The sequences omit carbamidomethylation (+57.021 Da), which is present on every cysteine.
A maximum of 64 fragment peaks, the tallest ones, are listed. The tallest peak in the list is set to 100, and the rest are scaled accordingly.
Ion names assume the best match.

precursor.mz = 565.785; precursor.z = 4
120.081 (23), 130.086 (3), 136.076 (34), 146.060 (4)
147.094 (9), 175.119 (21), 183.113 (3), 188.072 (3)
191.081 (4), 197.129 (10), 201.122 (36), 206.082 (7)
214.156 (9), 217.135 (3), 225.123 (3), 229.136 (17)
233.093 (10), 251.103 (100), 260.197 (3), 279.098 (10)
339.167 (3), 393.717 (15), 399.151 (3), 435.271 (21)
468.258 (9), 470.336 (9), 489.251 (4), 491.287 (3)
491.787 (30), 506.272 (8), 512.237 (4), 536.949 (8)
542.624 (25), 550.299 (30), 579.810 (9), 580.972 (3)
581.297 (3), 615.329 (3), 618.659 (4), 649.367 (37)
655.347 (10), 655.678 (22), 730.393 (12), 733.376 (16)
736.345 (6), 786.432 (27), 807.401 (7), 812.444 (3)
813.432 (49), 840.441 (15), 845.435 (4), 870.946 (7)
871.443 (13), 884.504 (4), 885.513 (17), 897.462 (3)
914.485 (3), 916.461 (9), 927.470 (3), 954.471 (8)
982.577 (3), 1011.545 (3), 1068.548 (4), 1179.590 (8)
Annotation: 175.119 is y1 +R | 435.271 is y3 +FL | 550.299 is y4 +D | 649.367 is y5 +V | 786.432 is y6 +H | 393.717 is y6(2+) | 914.485 is y7 +Q | 1011.545 is y8 +P | 506.272 is y8(2+) | 579.810 is y9(2+) +F | 813.432 is y13(2+) | 542.624 is y13(3+) | 870.946 is y14(2+) +D | 580.972 is y14(3+) | 618.659 is y15(3+) +L | 279.098 is b2 +DY | 897.462 is y7-NH3 | 251.103 is a2 | 197.129 is int PV | 468.258 is int DPVR | 615.329 is int PVRDF | 120.081 is Imm-F | 136.076 is Imm-Y | 871.443 is y14(2+) M+1
Candidates:
1. DYQLDPVRDFPQHVDFLR | 99%
Mods: none
Explained intensity: 59%
Bond coverage: 12 of 17
Organism: Brucella abortus
Neutral mass: 2259.111 Da
Residues the ladder does not order: D1-Y2, P6-D9, F16-L17

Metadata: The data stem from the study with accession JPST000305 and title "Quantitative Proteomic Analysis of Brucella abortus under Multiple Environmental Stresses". The sample derives from Brucella abortus. Sample details: strain: 104-M; material: cells. Enzymatic digestion was performed using trypsin. Measured on Q Exactive.